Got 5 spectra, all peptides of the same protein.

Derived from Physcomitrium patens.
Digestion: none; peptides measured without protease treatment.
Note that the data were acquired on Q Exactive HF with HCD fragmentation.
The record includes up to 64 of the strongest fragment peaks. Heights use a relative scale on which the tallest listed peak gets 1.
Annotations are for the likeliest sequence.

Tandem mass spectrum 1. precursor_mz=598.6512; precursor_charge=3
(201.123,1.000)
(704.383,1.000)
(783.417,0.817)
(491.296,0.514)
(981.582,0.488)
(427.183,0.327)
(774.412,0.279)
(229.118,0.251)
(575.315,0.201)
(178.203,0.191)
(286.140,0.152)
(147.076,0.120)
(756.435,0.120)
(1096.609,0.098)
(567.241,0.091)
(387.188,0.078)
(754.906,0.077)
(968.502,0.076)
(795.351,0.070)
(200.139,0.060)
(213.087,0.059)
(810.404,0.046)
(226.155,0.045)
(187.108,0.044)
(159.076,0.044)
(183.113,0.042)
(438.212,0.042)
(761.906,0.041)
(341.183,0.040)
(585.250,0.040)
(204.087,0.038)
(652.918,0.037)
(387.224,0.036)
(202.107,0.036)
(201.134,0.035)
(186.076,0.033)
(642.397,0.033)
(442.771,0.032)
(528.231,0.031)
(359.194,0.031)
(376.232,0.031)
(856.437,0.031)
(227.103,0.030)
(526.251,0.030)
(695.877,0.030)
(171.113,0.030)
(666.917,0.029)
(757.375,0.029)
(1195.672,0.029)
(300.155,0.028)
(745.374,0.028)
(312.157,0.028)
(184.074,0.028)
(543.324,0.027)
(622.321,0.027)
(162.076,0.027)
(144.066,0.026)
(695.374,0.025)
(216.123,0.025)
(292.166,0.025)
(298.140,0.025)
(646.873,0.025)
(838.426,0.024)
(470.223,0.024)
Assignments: {"y4": 387.22, "y5": 543.32, "y6": 642.40, "y7": 756.44, "y8(2+)": 442.77, "y9": 981.58, "y9(2+)": 491.30, "y10": 1096.61, "y11": 1195.67, "y13(2+)": 704.38, "y14(2+)": 754.91, "y15(2+)": 783.42, "b2": 229.12, "b3": 286.14, "b4": 387.19, "y2-18": 171.11, "y13-18(2+)": 695.37, "y13-17(2+)": 695.88, "y15-18(2+)": 774.41, "b8-18": 795.35, "a2": 201.12, "a4": 359.19, "int. GT": 159.08, "int. PD": 213.09, "int. PK": 226.16, "int. PDV": 312.16, "int. DPK": 341.18, "int. PDVD": 427.18}
Candidate: DLGTPDVDPKNVRPTLG (confidence 0.99)

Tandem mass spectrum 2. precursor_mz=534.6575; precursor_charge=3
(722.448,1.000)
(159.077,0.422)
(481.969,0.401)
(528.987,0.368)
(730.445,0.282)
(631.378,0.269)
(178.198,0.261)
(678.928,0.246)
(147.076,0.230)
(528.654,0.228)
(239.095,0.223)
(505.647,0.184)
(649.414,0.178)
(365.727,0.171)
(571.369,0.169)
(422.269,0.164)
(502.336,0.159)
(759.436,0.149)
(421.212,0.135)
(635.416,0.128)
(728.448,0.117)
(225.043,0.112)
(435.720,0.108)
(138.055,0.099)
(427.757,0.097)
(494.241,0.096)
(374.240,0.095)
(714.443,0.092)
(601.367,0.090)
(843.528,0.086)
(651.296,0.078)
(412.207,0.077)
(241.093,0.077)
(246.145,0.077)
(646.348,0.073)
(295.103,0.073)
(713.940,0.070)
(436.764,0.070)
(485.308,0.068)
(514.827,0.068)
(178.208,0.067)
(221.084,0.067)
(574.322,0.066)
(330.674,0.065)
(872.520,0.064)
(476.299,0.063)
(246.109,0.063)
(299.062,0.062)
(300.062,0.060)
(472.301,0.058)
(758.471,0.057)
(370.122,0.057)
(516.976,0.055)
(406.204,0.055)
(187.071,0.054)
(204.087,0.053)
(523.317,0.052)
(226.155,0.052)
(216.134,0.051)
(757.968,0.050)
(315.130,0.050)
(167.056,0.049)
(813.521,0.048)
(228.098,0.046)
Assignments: {"y1": 147.08, "y2": 246.15, "y3": 374.24, "y4": 502.34, "y5": 631.38, "y6": 730.45, "y6(2+)": 365.73, "y7": 843.53, "y7(2+)": 422.27, "y9(2+)": 514.83, "y10(2+)": 571.37, "y11(2+)": 635.42, "y13(2+)": 722.45, "y13(3+)": 481.97, "y14(2+)": 757.97, "y14(3+)": 505.65, "b2": 159.08, "b3": 246.11, "b6": 574.32, "b8": 759.44, "b9": 872.52, "b9(2+)": 436.76, "b14(2+)": 728.45, "y4-17": 485.31, "y13-17(2+)": 713.94, "b3-18": 228.10, "b4-18": 315.13, "b9-18(2+)": 427.76, "parent-18(3+)": 528.65, "parent-17(3+)": 528.99, "int. SK": 216.13, "y13-17(2+) M+1": 714.44, "y14(2+) M+1": 758.47}
Candidate: SASSKLGKIVEKKVQ (confidence 0.99)

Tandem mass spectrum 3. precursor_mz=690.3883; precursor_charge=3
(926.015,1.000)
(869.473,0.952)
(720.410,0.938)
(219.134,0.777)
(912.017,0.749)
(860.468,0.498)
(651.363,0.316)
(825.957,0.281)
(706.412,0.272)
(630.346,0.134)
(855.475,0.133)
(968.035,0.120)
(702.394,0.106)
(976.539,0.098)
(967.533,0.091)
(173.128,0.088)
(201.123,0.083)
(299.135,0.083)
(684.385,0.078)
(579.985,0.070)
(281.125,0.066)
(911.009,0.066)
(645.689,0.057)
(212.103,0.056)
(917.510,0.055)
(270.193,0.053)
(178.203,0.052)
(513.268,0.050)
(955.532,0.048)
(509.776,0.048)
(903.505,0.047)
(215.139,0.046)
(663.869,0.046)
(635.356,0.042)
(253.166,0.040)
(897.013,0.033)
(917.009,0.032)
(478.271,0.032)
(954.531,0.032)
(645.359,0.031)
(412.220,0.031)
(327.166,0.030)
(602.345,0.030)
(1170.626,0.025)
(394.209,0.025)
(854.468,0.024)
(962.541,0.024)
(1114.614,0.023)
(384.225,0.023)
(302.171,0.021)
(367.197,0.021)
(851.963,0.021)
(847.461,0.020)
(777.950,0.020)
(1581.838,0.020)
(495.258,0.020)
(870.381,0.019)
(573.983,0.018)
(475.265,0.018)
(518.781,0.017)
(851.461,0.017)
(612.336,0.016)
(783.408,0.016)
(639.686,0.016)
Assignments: {"y2": 219.13, "y6": 630.35, "y11": 1114.61, "y14(2+)": 684.39, "y17(2+)": 851.96, "b2": 270.19, "b6": 702.39, "b9": 955.53, "b9(2+)": 478.27, "b12(2+)": 635.36, "b13(2+)": 663.87, "b14(2+)": 720.41, "b16(2+)": 825.96, "b17(2+)": 869.47, "b18(2+)": 926.02, "b19(2+)": 976.54, "y2-18": 201.12, "y6-18": 612.34, "b2-17": 253.17, "b17-18(2+)": 860.47, "b18-18(2+)": 917.01, "b18-17(2+)": 917.51, "b19-18(2+)": 967.53, "int. PN": 212.10, "int. IT": 215.14, "int. PNS-18": 281.13, "int. PNS": 299.14, "int. SIT": 302.17, "int. IPNS": 412.22, "int. PNSIT": 513.27, "b19-18(2+) M+1": 968.04}
Candidate: LRPFSTPGVTGRGIPNSITV (confidence 0.99)

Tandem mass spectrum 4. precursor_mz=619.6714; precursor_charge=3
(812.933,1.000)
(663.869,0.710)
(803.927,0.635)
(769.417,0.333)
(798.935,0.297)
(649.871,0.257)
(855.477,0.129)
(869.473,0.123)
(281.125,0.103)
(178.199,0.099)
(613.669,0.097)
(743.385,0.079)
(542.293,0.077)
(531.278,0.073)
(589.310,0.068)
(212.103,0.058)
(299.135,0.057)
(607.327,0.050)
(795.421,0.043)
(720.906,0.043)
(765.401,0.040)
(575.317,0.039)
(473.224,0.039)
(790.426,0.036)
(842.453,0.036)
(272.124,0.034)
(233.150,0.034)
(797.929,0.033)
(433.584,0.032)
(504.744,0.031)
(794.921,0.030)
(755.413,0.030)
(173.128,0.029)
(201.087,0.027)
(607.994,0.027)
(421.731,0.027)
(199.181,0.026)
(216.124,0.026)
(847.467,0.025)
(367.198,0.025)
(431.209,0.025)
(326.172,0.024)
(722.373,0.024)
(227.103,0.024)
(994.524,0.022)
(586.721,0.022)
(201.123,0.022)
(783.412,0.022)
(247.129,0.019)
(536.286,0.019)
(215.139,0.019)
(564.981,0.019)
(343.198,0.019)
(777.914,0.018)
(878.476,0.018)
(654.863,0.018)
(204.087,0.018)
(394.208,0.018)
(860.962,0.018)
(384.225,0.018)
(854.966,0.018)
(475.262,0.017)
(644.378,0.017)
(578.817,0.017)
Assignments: {"y2": 233.15, "y5": 531.28, "b5": 589.31, "b7": 743.39, "b8": 842.45, "b8(2+)": 421.73, "b11(2+)": 578.82, "b12(2+)": 607.33, "b13(2+)": 663.87, "b15(2+)": 769.42, "b16(2+)": 812.93, "b17(2+)": 869.47, "y2-18": 215.14, "b13-18(2+)": 654.86, "b16-18(2+)": 803.93, "b17-17(2+)": 860.96, "parent-18(3+)": 613.67, "int. VT-28": 173.13, "int. VT": 201.12, "int. PN": 212.10, "int. PNS-18": 281.13, "int. PNS": 299.14}
Candidate: RPFSTPGVTGRGIPNSIT (confidence 0.99)

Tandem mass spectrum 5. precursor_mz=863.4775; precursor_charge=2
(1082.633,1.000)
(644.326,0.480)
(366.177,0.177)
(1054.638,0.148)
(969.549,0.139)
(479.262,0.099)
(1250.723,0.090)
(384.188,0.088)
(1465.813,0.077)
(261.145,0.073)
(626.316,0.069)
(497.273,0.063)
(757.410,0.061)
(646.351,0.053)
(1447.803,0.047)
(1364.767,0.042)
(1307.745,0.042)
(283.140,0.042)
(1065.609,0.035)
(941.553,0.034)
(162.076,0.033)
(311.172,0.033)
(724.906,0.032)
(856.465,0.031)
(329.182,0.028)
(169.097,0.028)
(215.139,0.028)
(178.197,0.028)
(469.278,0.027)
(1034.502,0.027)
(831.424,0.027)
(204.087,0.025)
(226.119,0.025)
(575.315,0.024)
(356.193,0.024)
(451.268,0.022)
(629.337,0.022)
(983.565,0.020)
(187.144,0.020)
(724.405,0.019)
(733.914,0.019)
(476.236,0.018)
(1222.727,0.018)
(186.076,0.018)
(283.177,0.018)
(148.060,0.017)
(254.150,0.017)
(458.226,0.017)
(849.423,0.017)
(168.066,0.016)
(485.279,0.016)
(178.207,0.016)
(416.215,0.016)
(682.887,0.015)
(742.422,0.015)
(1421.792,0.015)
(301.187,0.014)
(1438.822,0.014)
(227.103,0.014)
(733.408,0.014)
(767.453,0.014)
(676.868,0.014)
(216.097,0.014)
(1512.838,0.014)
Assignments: {"y1": 148.06, "y2": 261.15, "y5": 476.24, "y7": 644.33, "y8": 757.41, "y15": 1512.84, "b6": 629.34, "b7": 742.42, "b8": 856.47, "b9": 969.55, "b9(2+)": 485.28, "b10": 1082.63, "b12": 1250.72, "b13": 1307.75, "b14": 1364.77, "b14(2+)": 682.89, "b15": 1465.81, "b15(2+)": 733.41, "y5-18": 458.23, "y7-18": 626.32, "b3-18": 283.14, "b4-18": 384.19, "b7-18": 724.41, "b10-17": 1065.61, "b15-18": 1447.80, "a9": 941.55, "a10": 1054.64, "a12": 1222.73, "int. PA": 169.10, "int. TI-28": 187.14, "int. TI": 215.14, "int. GGT": 216.10, "int. PAG": 226.12, "int. GGTI": 329.18, "int. PAGGTI": 497.27, "b15(2+) M+1": 733.91}
Candidate: VNSTARLNLLPAGGTIE (confidence 0.99)

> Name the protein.
Lipoxygenase (LOC112292633, A9U1H4).

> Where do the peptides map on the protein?
SASSKLGKIVEKKVQ (51-65), DLGTPDVDPKNVRPTLG (261-277), VNSTARLNLLPAGGTIE (622-638), LRPFSTPGVTGRGIPNSITV (903-922), RPFSTPGVTGRGIPNSIT (904-921).

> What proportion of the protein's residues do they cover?
Sequence coverage is 7% (69 of 922 residues).